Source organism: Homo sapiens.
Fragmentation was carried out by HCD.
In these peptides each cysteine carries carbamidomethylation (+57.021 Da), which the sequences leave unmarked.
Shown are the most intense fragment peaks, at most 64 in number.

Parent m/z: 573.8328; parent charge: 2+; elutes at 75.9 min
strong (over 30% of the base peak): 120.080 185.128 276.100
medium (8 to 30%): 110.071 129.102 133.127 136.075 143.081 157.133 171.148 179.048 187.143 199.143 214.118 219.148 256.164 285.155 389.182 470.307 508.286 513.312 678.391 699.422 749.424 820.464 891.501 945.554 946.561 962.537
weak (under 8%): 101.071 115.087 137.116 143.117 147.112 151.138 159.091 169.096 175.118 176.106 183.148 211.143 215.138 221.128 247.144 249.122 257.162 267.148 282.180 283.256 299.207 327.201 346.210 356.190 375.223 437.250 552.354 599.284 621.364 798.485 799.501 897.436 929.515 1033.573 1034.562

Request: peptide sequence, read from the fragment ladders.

The uncharged mass of the precursor at m/z 573.8328 (2+) is 1145.651 Da.

Starting from water plus a proton (19.018), the y series reads from the C-terminus:
y1 175.118: +156.100 = R
y3 437.250: +262.132 = a mass that would fit V + Y
y4 508.286: +71.036 = A
y5 621.364: +113.078 = L/I
y6 678.391: +57.027 = G
y7 749.424: +71.033 = A
y8 820.464: +71.040 = A
y9 891.501: +71.037 = A
y10 962.537: +71.036 = A
y11 1033.573: +71.036 = A
Beyond the last y ion, up to the whole peptide (MH+): 113.09 = L/I

Reading from the N-terminal end, the b series starts at a proton (1.007):
b2 185.128: +184.121 = a mass that would fit A + L/I
b3 256.164: +71.036 = A
b4 327.201: +71.037 = A

These singly charged ions give only part of the sequence: LAAAAAGLA[gap 262.132]R. Mass does not tell L from I, so L stands for either.

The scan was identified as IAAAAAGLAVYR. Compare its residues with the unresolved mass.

VY accounts for the 262.132 gap (calc. 262.132).
Total: 1145.656 Da calculated, 1145.651 Da from the precursor.

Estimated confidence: very high
Ions assigned: 185.128 -> b2; 157.133 -> a2; 749.424 -> y7; 678.391 -> y6; 962.537 -> y10; 820.464 -> y8; 136.075 -> Y immonium; 891.501 -> y9; 256.164 -> b3; 214.118 -> internal AAA; 285.155 -> internal AAAA; 508.286 -> y4; 1033.573 -> y11; 175.118 -> y1; 327.201 -> b4; 621.364 -> y5; 437.250 -> y3; 299.207 -> a4